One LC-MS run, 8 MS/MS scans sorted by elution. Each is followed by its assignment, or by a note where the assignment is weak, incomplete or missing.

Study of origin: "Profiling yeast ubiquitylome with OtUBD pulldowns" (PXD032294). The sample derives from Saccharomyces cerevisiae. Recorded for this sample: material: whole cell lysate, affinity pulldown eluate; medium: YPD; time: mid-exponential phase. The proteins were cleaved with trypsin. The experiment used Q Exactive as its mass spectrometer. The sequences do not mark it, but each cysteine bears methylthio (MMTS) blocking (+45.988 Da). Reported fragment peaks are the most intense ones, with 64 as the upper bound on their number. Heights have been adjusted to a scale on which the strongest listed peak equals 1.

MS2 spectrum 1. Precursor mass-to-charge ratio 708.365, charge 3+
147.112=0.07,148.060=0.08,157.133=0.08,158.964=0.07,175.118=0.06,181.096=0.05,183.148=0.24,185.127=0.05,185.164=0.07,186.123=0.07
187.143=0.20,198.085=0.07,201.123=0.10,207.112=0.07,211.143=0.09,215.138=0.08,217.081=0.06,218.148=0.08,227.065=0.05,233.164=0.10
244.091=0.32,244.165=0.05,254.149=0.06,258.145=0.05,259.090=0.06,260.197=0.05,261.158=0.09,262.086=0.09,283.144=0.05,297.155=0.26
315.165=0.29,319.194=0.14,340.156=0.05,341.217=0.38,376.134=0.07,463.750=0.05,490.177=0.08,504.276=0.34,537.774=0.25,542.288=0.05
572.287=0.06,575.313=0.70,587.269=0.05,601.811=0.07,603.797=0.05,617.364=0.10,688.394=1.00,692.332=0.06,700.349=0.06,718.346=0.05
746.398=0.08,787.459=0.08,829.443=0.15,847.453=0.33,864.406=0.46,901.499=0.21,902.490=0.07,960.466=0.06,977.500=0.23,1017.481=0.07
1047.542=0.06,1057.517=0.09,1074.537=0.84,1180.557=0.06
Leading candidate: KFIEVETPMM(ox)NVIAGGATAK - 60%; alternatively KFIEVETPM(ox)MNVIAGGATAK - 35%
Positional isomers that this scan does not fully resolve.
Ions assigned for the leading candidate:
147.112=0.07 y1,148.060=0.08 unknown,157.133=0.08 unknown,158.964=0.07 unknown,175.118=0.06 unknown,181.096=0.05 unknown,183.148=0.24 unknown,185.127=0.05 unknown,185.164=0.07 unknown,186.123=0.07 b3-H2O++
187.143=0.20 unknown,198.085=0.07 unknown,201.123=0.10 y2-NH3,207.112=0.07 unknown,211.143=0.09 unknown,215.138=0.08 unknown,217.081=0.06 unknown,218.148=0.08 y2,227.065=0.05 unknown,233.164=0.10 unknown
244.091=0.32 unknown,244.165=0.05 unknown,254.149=0.06 unknown,258.145=0.05 unknown,259.090=0.06 unknown,260.197=0.05 unknown,261.158=0.09 unknown,262.086=0.09 unknown,283.144=0.05 unknown,297.155=0.26 unknown
315.165=0.29 unknown,319.194=0.14 y3,340.156=0.05 unknown,341.217=0.38 VIAG internal,376.134=0.07 PMM(ox) internal,463.750=0.05 b8-H2O++,490.177=0.08 PMM(ox)N internal,504.276=0.34 y6,537.774=0.25 unknown,542.288=0.05 unknown
572.287=0.06 unknown,575.313=0.70 y7,587.269=0.05 unknown,601.811=0.07 unknown,603.797=0.05 unknown,617.364=0.10 b5,688.394=1.00 y8,692.332=0.06 unknown,700.349=0.06 unknown,718.346=0.05 b12++
746.398=0.08 b6,787.459=0.08 y9,829.443=0.15 b7-H2O,847.453=0.33 b7,864.406=0.46 unknown,901.499=0.21 y10,902.490=0.07 unknown,960.466=0.06 unknown,977.500=0.23 unknown,1017.481=0.07 unknown
1047.542=0.06 unknown,1057.517=0.09 b9-H2O,1074.537=0.84 unknown,1180.557=0.06 unknown

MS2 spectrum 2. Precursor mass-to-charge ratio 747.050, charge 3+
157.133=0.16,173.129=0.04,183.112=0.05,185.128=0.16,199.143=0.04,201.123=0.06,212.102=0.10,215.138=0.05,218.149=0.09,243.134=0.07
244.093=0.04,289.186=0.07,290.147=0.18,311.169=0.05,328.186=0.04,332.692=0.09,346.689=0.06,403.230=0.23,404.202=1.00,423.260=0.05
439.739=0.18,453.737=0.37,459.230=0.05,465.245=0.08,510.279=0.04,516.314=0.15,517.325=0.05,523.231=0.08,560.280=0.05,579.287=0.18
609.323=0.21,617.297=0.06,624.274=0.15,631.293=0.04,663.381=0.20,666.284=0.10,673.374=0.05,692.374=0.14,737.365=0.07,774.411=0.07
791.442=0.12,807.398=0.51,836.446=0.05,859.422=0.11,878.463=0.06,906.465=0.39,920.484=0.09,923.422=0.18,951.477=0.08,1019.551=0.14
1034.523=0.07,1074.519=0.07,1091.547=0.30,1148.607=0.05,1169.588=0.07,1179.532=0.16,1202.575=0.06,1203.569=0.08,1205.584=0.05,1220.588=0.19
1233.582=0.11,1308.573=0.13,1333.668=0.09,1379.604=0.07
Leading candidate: TGKEVLYDLENPINFSVFPG - 60%; alternatively something unlisted - 40%
Ions assigned:
157.133=0.16 unknown,173.129=0.04 unknown,183.112=0.05 unknown,185.128=0.16 unknown,199.143=0.04 unknown,201.123=0.06 unknown,212.102=0.10 unknown,215.138=0.05 unknown,218.149=0.09 unknown,243.134=0.07 unknown
244.093=0.04 unknown,289.186=0.07 unknown,290.147=0.18 unknown,311.169=0.05 unknown,328.186=0.04 unknown,332.692=0.09 unknown,346.689=0.06 unknown,403.230=0.23 unknown,404.202=1.00 unknown,423.260=0.05 unknown
439.739=0.18 unknown,453.737=0.37 b8++,459.230=0.05 unknown,465.245=0.08 unknown,510.279=0.04 b9++,516.314=0.15 unknown,517.325=0.05 unknown,523.231=0.08 unknown,560.280=0.05 unknown,579.287=0.18 unknown
609.323=0.21 unknown,617.297=0.06 unknown,624.274=0.15 unknown,631.293=0.04 unknown,663.381=0.20 unknown,666.284=0.10 unknown,673.374=0.05 unknown,692.374=0.14 unknown,737.365=0.07 unknown,774.411=0.07 b7-NH3
791.442=0.12 b7,807.398=0.51 unknown,836.446=0.05 unknown,859.422=0.11 unknown,878.463=0.06 unknown,906.465=0.39 b8,920.484=0.09 unknown,923.422=0.18 unknown,951.477=0.08 b17-H2O++,1019.551=0.14 b9
1034.523=0.07 unknown,1074.519=0.07 y10-NH3,1091.547=0.30 y10,1148.607=0.05 b10,1169.588=0.07 unknown,1179.532=0.16 unknown,1202.575=0.06 y11-H2O,1203.569=0.08 y11-NH3,1205.584=0.05 unknown,1220.588=0.19 y11
1233.582=0.11 unknown,1308.573=0.13 unknown,1333.668=0.09 y12,1379.604=0.07 unknown

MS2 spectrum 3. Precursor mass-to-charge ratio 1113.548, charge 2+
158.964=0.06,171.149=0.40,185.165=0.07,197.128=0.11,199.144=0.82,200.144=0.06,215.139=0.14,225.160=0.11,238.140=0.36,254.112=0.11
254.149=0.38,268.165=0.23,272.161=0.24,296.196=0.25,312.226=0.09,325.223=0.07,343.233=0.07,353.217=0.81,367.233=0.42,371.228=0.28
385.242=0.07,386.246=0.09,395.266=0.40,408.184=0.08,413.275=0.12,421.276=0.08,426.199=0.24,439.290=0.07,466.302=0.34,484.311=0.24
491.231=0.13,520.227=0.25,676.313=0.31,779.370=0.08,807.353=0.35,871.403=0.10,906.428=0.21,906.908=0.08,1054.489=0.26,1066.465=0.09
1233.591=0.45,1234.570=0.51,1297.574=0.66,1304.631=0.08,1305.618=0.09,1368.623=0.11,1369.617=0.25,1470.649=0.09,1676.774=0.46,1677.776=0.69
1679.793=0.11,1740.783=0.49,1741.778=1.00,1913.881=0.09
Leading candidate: QAHREAVQAENADKVEDASR at M+2 - 50%; alternatively something unlisted - 50%
Ions assigned:
158.964=0.06 unknown,171.149=0.40 unknown,185.165=0.07 unknown,197.128=0.11 unknown,199.144=0.82 unknown,200.144=0.06 unknown,215.139=0.14 unknown,225.160=0.11 unknown,238.140=0.36 unknown,254.112=0.11 unknown
254.149=0.38 unknown,268.165=0.23 unknown,272.161=0.24 unknown,296.196=0.25 unknown,312.226=0.09 unknown,325.223=0.07 unknown,343.233=0.07 unknown,353.217=0.81 unknown,367.233=0.42 unknown,371.228=0.28 unknown
385.242=0.07 unknown,386.246=0.09 unknown,395.266=0.40 unknown,408.184=0.08 unknown,413.275=0.12 unknown,421.276=0.08 unknown,426.199=0.24 unknown,439.290=0.07 unknown,466.302=0.34 unknown,484.311=0.24 unknown
491.231=0.13 unknown,520.227=0.25 unknown,676.313=0.31 y6,779.370=0.08 unknown,807.353=0.35 unknown,871.403=0.10 unknown,906.428=0.21 unknown,906.908=0.08 unknown,1054.489=0.26 unknown,1066.465=0.09 unknown
1233.591=0.45 y11,1234.570=0.51 b11,1297.574=0.66 unknown,1304.631=0.08 y12,1305.618=0.09 b12,1368.623=0.11 unknown,1369.617=0.25 unknown,1470.649=0.09 unknown,1676.774=0.46 unknown,1677.776=0.69 unknown
1679.793=0.11 unknown,1740.783=0.49 unknown,1741.778=1.00 unknown,1913.881=0.09 unknown

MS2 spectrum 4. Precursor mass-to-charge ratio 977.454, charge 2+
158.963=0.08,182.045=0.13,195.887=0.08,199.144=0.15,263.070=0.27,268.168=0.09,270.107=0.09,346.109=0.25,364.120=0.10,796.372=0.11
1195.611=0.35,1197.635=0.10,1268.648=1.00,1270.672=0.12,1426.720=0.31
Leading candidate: DM(ox)TYSAPIYVDIEYTR at M+1 - 90%
Ions assigned:
158.963=0.08 unknown,182.045=0.13 unknown,195.887=0.08 unknown,199.144=0.15 unknown,263.070=0.27 b2,268.168=0.09 unknown,270.107=0.09 unknown,346.109=0.25 b3-H2O,364.120=0.10 b3,796.372=0.11 y6
1195.611=0.35 unknown,1197.635=0.10 unknown,1268.648=1.00 y10,1270.672=0.12 unknown,1426.720=0.31 y12

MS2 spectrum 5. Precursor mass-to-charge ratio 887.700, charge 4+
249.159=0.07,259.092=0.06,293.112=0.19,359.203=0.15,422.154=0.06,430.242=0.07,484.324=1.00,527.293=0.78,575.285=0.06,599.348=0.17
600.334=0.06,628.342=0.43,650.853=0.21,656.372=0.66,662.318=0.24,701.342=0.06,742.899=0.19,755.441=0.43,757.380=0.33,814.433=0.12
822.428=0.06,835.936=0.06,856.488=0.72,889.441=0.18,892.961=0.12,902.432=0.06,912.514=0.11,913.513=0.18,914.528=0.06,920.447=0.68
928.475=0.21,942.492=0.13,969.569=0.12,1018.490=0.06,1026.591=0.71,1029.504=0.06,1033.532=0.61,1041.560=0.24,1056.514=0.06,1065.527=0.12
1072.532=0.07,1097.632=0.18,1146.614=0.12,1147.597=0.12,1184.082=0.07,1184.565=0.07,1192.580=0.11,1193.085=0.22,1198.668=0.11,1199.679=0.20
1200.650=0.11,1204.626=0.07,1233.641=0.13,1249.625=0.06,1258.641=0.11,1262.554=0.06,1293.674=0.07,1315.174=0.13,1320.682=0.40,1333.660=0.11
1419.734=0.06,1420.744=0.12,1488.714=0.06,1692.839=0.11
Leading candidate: HATRPPLPTLDTPSWNAN(deam)SAVSSIIYETPAPSR - 95%
Ions assigned:
249.159=0.07 unknown,259.092=0.06 unknown,293.112=0.19 YE internal,359.203=0.15 y3,422.154=0.06 unknown,430.242=0.07 y4,484.324=1.00 unknown,527.293=0.78 y5,575.285=0.06 unknown,599.348=0.17 unknown
600.334=0.06 b11++,628.342=0.43 y6,650.853=0.21 b12++,656.372=0.66 unknown,662.318=0.24 unknown,701.342=0.06 unknown,742.899=0.19 b14++,755.441=0.43 unknown,757.380=0.33 y7,814.433=0.12 unknown
822.428=0.06 unknown,835.936=0.06 b15++,856.488=0.72 unknown,889.441=0.18 unknown,892.961=0.12 b16++,902.432=0.06 y8-H2O,912.514=0.11 unknown,913.513=0.18 unknown,914.528=0.06 unknown,920.447=0.68 y8
928.475=0.21 b17++,942.492=0.13 unknown,969.569=0.12 unknown,1018.490=0.06 unknown,1026.591=0.71 unknown,1029.504=0.06 b19++,1033.532=0.61 y9,1041.560=0.24 unknown,1056.514=0.06 b20-NH3++,1065.527=0.12 unknown
1072.532=0.07 unknown,1097.632=0.18 unknown,1146.614=0.12 y10,1147.597=0.12 unknown,1184.082=0.07 unknown,1184.565=0.07 unknown,1192.580=0.11 b23-H2O++,1193.085=0.22 b23-NH3++,1198.668=0.11 unknown,1199.679=0.20 unknown
1200.650=0.11 unknown,1204.626=0.07 unknown,1233.641=0.13 y11,1249.625=0.06 b24-NH3++,1258.641=0.11 unknown,1262.554=0.06 unknown,1293.674=0.07 unknown,1315.174=0.13 unknown,1320.682=0.40 y12,1333.660=0.11 unknown
1419.734=0.06 y13,1420.744=0.12 unknown,1488.714=0.06 unknown,1692.839=0.11 y16

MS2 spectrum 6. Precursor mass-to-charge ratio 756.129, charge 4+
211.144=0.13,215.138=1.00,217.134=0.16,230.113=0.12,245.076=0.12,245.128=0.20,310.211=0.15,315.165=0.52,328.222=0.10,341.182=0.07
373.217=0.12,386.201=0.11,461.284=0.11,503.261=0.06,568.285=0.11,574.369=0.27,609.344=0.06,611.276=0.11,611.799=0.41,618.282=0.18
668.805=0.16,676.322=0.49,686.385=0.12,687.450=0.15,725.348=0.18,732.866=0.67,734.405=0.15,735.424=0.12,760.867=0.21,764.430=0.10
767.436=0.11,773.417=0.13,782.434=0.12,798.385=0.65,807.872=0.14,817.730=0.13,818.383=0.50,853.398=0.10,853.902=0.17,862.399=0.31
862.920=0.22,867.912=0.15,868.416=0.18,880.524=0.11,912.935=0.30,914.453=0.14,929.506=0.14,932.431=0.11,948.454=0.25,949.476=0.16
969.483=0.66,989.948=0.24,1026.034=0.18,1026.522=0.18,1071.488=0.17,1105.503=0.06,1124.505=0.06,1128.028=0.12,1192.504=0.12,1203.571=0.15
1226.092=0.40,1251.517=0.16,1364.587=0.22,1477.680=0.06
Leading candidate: ENKPSIIFIDEVDALTGTRGEGESEASR at M+1 - 90%
Ions assigned:
211.144=0.13 unknown,215.138=1.00 unknown,217.134=0.16 unknown,230.113=0.12 unknown,245.076=0.12 unknown,245.128=0.20 unknown,310.211=0.15 unknown,315.165=0.52 unknown,328.222=0.10 unknown,341.182=0.07 unknown
373.217=0.12 unknown,386.201=0.11 unknown,461.284=0.11 unknown,503.261=0.06 unknown,568.285=0.11 unknown,574.369=0.27 unknown,609.344=0.06 unknown,611.276=0.11 unknown,611.799=0.41 unknown,618.282=0.18 y12++
668.805=0.16 y13++,676.322=0.49 unknown,686.385=0.12 unknown,687.450=0.15 unknown,725.348=0.18 y14++,732.866=0.67 unknown,734.405=0.15 unknown,735.424=0.12 unknown,760.867=0.21 y15++,764.430=0.10 b7-H2O
767.436=0.11 unknown,773.417=0.13 unknown,782.434=0.12 b7,798.385=0.65 unknown,807.872=0.14 unknown,817.730=0.13 unknown,818.383=0.50 y16++,853.398=0.10 unknown,853.902=0.17 unknown,862.399=0.31 unknown
862.920=0.22 unknown,867.912=0.15 y17++,868.416=0.18 y17++ 13C,880.524=0.11 unknown,912.935=0.30 unknown,914.453=0.14 unknown,929.506=0.14 b8,932.431=0.11 y18++,948.454=0.25 unknown,949.476=0.16 unknown
969.483=0.66 unknown,989.948=0.24 y19++,1026.034=0.18 unknown,1026.522=0.18 unknown,1071.488=0.17 unknown,1105.503=0.06 unknown,1124.505=0.06 unknown,1128.028=0.12 unknown,1192.504=0.12 unknown,1203.571=0.15 unknown
1226.092=0.40 unknown,1251.517=0.16 unknown,1364.587=0.22 unknown,1477.680=0.06 unknown

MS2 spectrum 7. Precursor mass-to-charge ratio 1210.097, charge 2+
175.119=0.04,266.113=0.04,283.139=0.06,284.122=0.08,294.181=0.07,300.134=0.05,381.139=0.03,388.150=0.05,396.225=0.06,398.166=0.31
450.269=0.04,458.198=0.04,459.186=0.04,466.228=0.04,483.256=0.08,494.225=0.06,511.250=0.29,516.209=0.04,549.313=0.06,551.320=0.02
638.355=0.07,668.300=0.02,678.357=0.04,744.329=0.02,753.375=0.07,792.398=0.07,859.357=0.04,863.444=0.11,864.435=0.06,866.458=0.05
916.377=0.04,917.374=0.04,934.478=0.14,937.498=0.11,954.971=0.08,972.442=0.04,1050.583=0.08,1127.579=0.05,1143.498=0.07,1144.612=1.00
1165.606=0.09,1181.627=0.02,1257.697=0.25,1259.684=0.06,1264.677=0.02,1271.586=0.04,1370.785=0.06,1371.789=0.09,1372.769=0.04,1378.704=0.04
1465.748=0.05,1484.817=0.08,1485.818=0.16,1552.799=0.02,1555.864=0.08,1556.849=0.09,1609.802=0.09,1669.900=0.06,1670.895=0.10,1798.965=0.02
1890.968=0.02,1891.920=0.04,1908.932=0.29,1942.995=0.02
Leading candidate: EFEAGSQNAN(deam)LLPIAANEFNLR - 85%; alternatively EFEAGSQN(deam)ANLLPIAANEFNLR - 10%
Positional isomers that this scan does not fully resolve.
Ions assigned for the leading candidate:
175.119=0.04 y1,266.113=0.04 unknown,283.139=0.06 unknown,284.122=0.08 unknown,294.181=0.07 unknown,300.134=0.05 unknown,381.139=0.03 unknown,388.150=0.05 b3-H2O,396.225=0.06 unknown,398.166=0.31 unknown
450.269=0.04 unknown,458.198=0.04 unknown,459.186=0.04 b4-H2O,466.228=0.04 unknown,483.256=0.08 unknown,494.225=0.06 unknown,511.250=0.29 unknown,516.209=0.04 b5-H2O,549.313=0.06 y4,551.320=0.02 unknown
638.355=0.07 unknown,668.300=0.02 unknown,678.357=0.04 y5,744.329=0.02 unknown,753.375=0.07 unknown,792.398=0.07 y6,859.357=0.04 unknown,863.444=0.11 y7,864.435=0.06 unknown,866.458=0.05 unknown
916.377=0.04 b9-H2O,917.374=0.04 b9-NH3,934.478=0.14 y8,937.498=0.11 unknown,954.971=0.08 unknown,972.442=0.04 unknown,1050.583=0.08 unknown,1127.579=0.05 y10-NH3,1143.498=0.07 unknown,1144.612=1.00 y10
1165.606=0.09 unknown,1181.627=0.02 unknown,1257.697=0.25 y11,1259.684=0.06 unknown,1264.677=0.02 unknown,1271.586=0.04 unknown,1370.785=0.06 y12,1371.789=0.09 y12 13C,1372.769=0.04 unknown,1378.704=0.04 unknown
1465.748=0.05 unknown,1484.817=0.08 unknown,1485.818=0.16 y13,1552.799=0.02 unknown,1555.864=0.08 unknown,1556.849=0.09 y14,1609.802=0.09 b16-H2O,1669.900=0.06 unknown,1670.895=0.10 y15,1798.965=0.02 y16
1890.968=0.02 unknown,1891.920=0.04 unknown,1908.932=0.29 unknown,1942.995=0.02 y18

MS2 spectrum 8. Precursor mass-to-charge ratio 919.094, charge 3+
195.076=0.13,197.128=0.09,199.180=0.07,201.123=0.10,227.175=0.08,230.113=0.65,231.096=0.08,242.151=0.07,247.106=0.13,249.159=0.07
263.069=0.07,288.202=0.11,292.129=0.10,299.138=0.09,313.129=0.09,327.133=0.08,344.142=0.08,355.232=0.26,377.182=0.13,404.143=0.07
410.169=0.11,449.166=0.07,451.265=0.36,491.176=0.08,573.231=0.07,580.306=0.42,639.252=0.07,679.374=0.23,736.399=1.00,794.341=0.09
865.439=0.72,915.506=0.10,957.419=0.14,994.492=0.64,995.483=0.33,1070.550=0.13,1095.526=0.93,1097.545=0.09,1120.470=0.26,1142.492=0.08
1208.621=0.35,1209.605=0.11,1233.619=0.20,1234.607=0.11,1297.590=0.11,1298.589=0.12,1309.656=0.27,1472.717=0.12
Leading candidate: TQFSW(ox)QYYYYTLTEEGVEYLR - 70%; alternatively something unlisted - 30%
Ions assigned:
195.076=0.13 unknown,197.128=0.09 unknown,199.180=0.07 unknown,201.123=0.10 unknown,227.175=0.08 unknown,230.113=0.65 b2,231.096=0.08 TE internal,242.151=0.07 unknown,247.106=0.13 unknown,249.159=0.07 unknown
263.069=0.07 unknown,288.202=0.11 y2,292.129=0.10 QY internal,299.138=0.09 YY-CO internal,313.129=0.09 unknown,327.133=0.08 YY internal,344.142=0.08 unknown,355.232=0.26 unknown,377.182=0.13 b3,404.143=0.07 unknown
410.169=0.11 unknown,449.166=0.07 unknown,451.265=0.36 y3,491.176=0.08 unknown,573.231=0.07 unknown,580.306=0.42 y4,639.252=0.07 unknown,679.374=0.23 y5,736.399=1.00 y6,794.341=0.09 b6
865.439=0.72 y7,915.506=0.10 unknown,957.419=0.14 b7,994.492=0.64 y8,995.483=0.33 unknown,1070.550=0.13 unknown,1095.526=0.93 y9,1097.545=0.09 unknown,1120.470=0.26 b8,1142.492=0.08 unknown
1208.621=0.35 y10,1209.605=0.11 unknown,1233.619=0.20 unknown,1234.607=0.11 unknown,1297.590=0.11 unknown,1298.589=0.12 unknown,1309.656=0.27 y11,1472.717=0.12 y12